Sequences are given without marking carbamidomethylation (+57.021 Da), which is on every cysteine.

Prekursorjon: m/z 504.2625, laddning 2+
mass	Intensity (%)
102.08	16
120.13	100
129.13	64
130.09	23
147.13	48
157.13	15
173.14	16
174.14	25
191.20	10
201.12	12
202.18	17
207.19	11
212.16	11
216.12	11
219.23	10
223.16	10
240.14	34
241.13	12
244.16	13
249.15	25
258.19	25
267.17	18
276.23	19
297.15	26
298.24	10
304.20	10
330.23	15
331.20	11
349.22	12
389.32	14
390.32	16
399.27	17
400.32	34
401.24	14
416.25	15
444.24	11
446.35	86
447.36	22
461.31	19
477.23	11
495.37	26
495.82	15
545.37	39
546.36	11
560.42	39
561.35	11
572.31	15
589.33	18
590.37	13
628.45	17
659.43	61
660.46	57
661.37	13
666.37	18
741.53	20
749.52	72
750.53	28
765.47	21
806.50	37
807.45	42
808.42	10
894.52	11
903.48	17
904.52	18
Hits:
1. NSFVNGLEK: secure, 99%
Modifications: none; Elemental formula: C44H70N12O15; Calculated monoisotopic mass: 1006.5084 Da; Precursor mass error: +2.1 ppm; Share of listed intensity explained: 41%; Bonds covered: 7 of 8; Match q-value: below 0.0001; From protein: Glutamine synthetase (Nmar_1771, A9A3W7); Location: 42-50; Species: Nitrosopumilus maritimus; Order not shown by the fragments: N1-S2
Fragment matches: imm. F (120.13), y1-H2O (129.13), y1 (147.13), a2 (174.14), b2 (202.18), y2-H2O (258.19), y2 (276.23), y6²⁺ (330.23), b3 (349.22), y3 (389.32), y4 (446.35), y4 iso1 (447.36), prec-H2O²⁺ (495.37), y5 (560.42), y5 iso1 (561.35), y6 (659.43), y7 (806.50)

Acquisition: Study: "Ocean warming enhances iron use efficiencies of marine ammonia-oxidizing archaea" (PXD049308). The material is from Nitrosopumilus maritimus SCM1. Sample details: strain: SCM1; material: whole cells; medium: trace metal clean medium with 1 mM ammonia. The peptides come from proteins digested with trypsin. Spectra from Orbitrap Fusion. Fragment masses are of low resolution, good to about 0.5 m/z.